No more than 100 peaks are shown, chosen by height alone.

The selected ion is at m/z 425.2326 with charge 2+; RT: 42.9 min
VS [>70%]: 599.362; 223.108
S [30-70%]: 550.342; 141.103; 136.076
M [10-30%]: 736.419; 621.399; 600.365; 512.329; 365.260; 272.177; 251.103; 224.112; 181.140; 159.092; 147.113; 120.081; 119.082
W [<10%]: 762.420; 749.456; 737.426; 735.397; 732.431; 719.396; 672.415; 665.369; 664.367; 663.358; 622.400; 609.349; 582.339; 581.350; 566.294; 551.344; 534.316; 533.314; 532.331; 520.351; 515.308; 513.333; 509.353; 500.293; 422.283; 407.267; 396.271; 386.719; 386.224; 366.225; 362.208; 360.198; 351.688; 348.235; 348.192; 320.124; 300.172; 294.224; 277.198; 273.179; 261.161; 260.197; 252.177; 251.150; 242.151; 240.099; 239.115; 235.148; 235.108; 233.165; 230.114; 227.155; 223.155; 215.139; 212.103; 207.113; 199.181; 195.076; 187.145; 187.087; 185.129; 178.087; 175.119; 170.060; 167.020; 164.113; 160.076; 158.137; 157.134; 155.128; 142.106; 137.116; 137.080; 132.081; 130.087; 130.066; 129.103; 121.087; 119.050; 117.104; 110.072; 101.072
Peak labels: 120.08 immonium F, 136.08 immonium Y, 137.08 immonium Y isotope, 157.13 int IA-CO, 158.14 int IA-CO isotope, 164.11 y1-NH3, 181.14 y1, 185.13 int IA, 207.11 int SF-CO, 223.11 a2, 224.11 a2 isotope, 233.17 int FI-CO, 235.11 int SF, 235.15 y2-NH3, 251.10 b2, 252.18 y2, 261.16 int FI, 320.12 b3-H2O, 348.19 int SFI, 348.24 y3-NH3, 365.26 y3, 512.33 y4, 513.33 y4 isotope, 581.35 y5-H2O, 582.34 y5-NH3, 599.36 y5, 600.37 y5 isotope, 762.42 y6
Possible sequences:
1. SYSFIAR[Label:13C(6)], secure
Precursor error: +2.2 ppm
Explained intensity: 49%
Bonds covered: 6 of 6
From protein: Calcium homeostasis endoplasmic reticulum protein (CHERP, Q8IWX8)
Taxon: Homo sapiens
Measured neutral mass: 848.451 Da
Stretches of unproven order: none

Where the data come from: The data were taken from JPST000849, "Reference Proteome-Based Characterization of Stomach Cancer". Sample origin: Homo sapiens. Sample conditions: strain: SNU-16; material: cells; health: stomach cancer; fraction: fraction 6. The protease used was trypsin. Instrument and fragmentation method: Q Exactive, HCD.